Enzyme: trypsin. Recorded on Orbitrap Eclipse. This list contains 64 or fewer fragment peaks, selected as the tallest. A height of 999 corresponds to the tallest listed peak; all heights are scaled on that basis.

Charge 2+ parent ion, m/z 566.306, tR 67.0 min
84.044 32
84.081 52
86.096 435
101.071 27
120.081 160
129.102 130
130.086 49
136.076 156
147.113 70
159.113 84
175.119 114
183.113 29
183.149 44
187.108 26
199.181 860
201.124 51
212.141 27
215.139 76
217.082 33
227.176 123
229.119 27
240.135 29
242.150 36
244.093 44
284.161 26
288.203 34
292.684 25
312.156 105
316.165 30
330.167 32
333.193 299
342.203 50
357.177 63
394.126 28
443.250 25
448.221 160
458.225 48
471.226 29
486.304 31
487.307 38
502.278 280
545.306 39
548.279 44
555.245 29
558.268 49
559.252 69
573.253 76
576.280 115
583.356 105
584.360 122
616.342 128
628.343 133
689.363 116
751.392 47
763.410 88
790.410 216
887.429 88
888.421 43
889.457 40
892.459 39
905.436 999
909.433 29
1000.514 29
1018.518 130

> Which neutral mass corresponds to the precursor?
Taking the proton mass 1.00728 off the m/z and then multiplying by 2 gives 1130.597 Da.

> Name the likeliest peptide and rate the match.
LIDTLQDWK
Match confidence: secure

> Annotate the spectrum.
ion	m/z
y_1	147.113
y_2	333.193
y_3	448.221
y_4	576.280
y_5	689.363
y_6	790.410
y_7	905.436
y_8	1018.518
b_2	227.176
b_3	342.203
b_4	443.250
y_1-H2O	129.102
y_1-NH3	130.086
y_2-NH3	316.165
y_4-H2O	558.268
y_4-NH3	559.252
y_7-H2O	887.429
y_8-H2O	1000.514
a_2	199.181
internal ID-CO	201.124
internal TL	215.139
internal DT	217.082
internal ID	229.119
internal LQ	242.150
internal QD	244.093
internal IDT-H2O	312.156
internal IDT	330.167
internal LQD	357.177
internal DTLQ	458.225
imm(Q-NH3)	84.044
imm(K-NH3)	84.081
imm(L/I)	86.096
imm(Q)	101.071

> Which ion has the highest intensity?
The annotation at m/z 905.436 is y_7, which stands for the last 7 residues (DTLQDWK), charge 1+.

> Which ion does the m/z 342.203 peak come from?
m/z 342.203: b_3, the first 3 residues (LID), charge 1+.